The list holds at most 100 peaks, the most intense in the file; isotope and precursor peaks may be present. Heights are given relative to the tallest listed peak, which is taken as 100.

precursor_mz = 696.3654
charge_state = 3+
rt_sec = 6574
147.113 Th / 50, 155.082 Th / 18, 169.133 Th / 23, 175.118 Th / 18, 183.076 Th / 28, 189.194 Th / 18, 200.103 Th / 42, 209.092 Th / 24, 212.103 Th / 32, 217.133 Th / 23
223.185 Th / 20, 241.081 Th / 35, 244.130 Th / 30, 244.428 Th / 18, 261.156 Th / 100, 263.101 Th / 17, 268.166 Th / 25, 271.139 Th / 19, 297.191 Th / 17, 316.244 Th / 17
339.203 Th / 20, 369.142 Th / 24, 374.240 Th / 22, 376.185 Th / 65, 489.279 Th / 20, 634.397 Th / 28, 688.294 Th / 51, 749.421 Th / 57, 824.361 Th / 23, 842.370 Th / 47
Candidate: QEEPFGPGIAQALDFLLNK
Conf.: 90%
Close rivals: none
Mods: none | Chemical formula: C96H147N23O29 | Theoretical neutral mass: 2086.0735 Da | Precursor error: +0.4 ppm | Intensity explained: 76% | Backbone bonds with an ion: 7 of 18 | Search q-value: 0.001 | Precursor neutral mass: 2086.074 Da | Order not shown by the fragments: Q1-G6, P7-G8, I9-L13, F15-L16
Ions assigned:
147.11,y1
155.08,int. GP
200.10,int. AQ
212.10,int. GPG
241.08,b2-17
244.13,y2-17
261.16,y2
263.10,int. DF
268.17,int. PGI
271.14,int. AQA
339.20,int. PGIA
369.14,b3-18
374.24,y3
376.19,int. LDF
634.40,y5
688.29,b6
749.42,y6
824.36,b8-18
842.37,b8

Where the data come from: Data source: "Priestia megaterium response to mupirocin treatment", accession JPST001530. The sample was sourced from Priestia megaterium NBRC 15308 = ATCC 14581. Recorded for this sample: strain: NBRC 15308 (ATCC 14581). The proteins had been digested by trypsin. Measured on Q Exactive.